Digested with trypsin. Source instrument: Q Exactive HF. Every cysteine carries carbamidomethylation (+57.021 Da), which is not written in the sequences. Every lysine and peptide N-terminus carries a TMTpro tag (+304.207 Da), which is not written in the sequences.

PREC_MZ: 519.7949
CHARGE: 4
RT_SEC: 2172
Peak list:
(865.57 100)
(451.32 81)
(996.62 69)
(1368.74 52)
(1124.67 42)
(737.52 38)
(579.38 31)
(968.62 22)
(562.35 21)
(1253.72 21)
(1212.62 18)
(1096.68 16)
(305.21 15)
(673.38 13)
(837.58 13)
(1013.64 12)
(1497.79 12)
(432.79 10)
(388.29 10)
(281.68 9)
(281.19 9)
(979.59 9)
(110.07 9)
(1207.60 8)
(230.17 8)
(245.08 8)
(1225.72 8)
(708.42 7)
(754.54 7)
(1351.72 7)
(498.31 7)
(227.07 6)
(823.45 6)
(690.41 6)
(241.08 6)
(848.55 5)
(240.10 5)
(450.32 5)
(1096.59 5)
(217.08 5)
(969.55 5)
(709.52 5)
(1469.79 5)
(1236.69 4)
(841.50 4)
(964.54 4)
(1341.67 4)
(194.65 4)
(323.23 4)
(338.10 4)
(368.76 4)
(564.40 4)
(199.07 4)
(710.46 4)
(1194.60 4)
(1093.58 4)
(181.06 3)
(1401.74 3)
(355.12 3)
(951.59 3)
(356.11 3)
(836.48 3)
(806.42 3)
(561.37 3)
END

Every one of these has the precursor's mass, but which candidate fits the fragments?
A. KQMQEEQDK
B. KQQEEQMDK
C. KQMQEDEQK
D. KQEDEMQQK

The answer is C.

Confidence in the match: very strong, 99%
Annotation: internal ED-CO at 217.08; internal ED-H2O at 227.07; internal ED at 245.08; y2-NH3++ at 281.68; intact tag at 305.21; y1+ at 451.32; y2-H2O+ at 561.37; y2-NH3+ at 562.35; y2+ at 579.38; y3-H2O+ at 690.41; y3+ at 708.42; a1+ at 709.52; b1+ at 737.52; y4-NH3+ at 806.42; y4+ at 823.45; a2+ at 837.58; b2-NH3+ at 848.55; b2+ at 865.57; a3+ at 968.62; b3-NH3+ at 979.59; b3+ at 996.62; a4+ at 1096.68; b4+ at 1124.67; a5+ at 1225.72; b5-NH3+ at 1236.69; b5+ at 1253.72; b6-NH3+ at 1351.72; b6+ at 1368.74; a7+ at 1469.79; b7+ at 1497.79